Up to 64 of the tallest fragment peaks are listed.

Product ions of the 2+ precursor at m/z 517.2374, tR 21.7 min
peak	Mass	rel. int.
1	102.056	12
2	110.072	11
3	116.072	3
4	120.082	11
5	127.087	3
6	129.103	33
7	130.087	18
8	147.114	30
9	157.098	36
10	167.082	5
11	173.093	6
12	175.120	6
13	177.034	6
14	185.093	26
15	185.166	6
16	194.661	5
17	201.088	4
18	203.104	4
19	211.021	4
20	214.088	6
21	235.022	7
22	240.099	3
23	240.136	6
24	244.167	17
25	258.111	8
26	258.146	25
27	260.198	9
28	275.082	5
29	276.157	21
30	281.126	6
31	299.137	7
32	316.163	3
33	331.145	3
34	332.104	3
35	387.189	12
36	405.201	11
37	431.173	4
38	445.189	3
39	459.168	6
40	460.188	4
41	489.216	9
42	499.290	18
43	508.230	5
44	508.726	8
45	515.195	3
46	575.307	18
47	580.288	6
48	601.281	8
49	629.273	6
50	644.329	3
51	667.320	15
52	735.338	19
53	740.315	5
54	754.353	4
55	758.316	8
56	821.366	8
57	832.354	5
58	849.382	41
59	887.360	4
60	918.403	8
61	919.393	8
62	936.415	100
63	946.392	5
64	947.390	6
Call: PSNC(cam)GLEEK
Confidence: firm, 99%
PTMs: carbamidomethylation on C4 | Elemental formula: C41H68N12O17S | Monoisotopic mass: 1032.4546 Da | Mass error: +5.4 ppm | Matched intensity: 71% | Backbone bonds with an ion: 7 of 8 | Stretches of unproven order: G5-L6
Peaks accounted for: y1 +K = 147.114 | y2 +E = 276.157 | y3 +E = 405.201 | y5 +GL = 575.307 | y6 +C(cam) = 735.338 | y7 +N = 849.382 | y8 +S = 936.415 | b2 +PS = 185.093 | b3 +N = 299.137 | b4 +C(cam) = 459.168 | b6 +GL = 629.273 | b7 +E = 758.316 | b8 +E = 887.360 | y1-H2O = 129.103 | y1-NH3 = 130.087 | y2-H2O = 258.146 | y3-H2O = 387.189 | y7-NH3 = 832.354 | y8-H2O = 918.403 | y8-NH3 = 919.393 | b2-H2O = 167.082 | b3-H2O = 281.126 | a2 = 157.098 | a4 = 431.173 | a6 = 601.281 | prec-H2O²⁺ = 508.230 | prec-NH3²⁺ = 508.726 | internal NC(cam) = 275.082 | internal C(cam)GL = 331.145 | internal NC(cam)G = 332.104 | internal NC(cam)GL = 445.189 | internal C(cam)GLE = 460.188 | imm(E) = 102.056

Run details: Sample from Homo sapiens. Sample details: material: saliva; clinical group: healthy. Fragment ions were generated by HCD.